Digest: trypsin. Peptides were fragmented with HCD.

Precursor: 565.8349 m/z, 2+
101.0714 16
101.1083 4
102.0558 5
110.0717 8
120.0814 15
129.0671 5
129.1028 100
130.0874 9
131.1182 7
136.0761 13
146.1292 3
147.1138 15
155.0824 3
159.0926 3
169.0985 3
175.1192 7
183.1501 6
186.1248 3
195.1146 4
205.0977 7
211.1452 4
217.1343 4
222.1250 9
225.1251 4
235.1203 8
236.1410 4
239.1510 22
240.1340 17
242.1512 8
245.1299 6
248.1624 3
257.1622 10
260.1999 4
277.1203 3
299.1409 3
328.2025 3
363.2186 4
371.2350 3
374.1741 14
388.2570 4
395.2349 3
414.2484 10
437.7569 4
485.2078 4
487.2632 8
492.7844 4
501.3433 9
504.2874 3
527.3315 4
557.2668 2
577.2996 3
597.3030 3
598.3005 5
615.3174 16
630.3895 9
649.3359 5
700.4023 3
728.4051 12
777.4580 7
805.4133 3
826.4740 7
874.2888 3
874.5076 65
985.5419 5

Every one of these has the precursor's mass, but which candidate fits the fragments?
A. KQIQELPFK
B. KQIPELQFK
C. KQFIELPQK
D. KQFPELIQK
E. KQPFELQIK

(E)
Matched b and y ions stand at 5 for A, 5 for B, 5 for C, 8 for D and 10 for E.

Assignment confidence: 0.99
Matched peaks:
129.1028,y1-H2O
874.5076,y7
239.1510,b2-H2O
240.1340,b2-NH3
615.3174,internal-PFELQ
101.0714,imm(Q)
147.1138,y1
120.0814,imm(F)
374.1741,internal-PFE
728.4051,internal-PFELQI
257.1622,b2
130.0874,y1-NH3
630.3895,y5
501.3433,y4
777.4580,y6
985.5419,y8-NH3
102.0558,imm(E)
101.1083,a1
492.7844,b8++
260.1999,y2
437.7569,y7++
388.2570,y3
371.2350,y3-NH3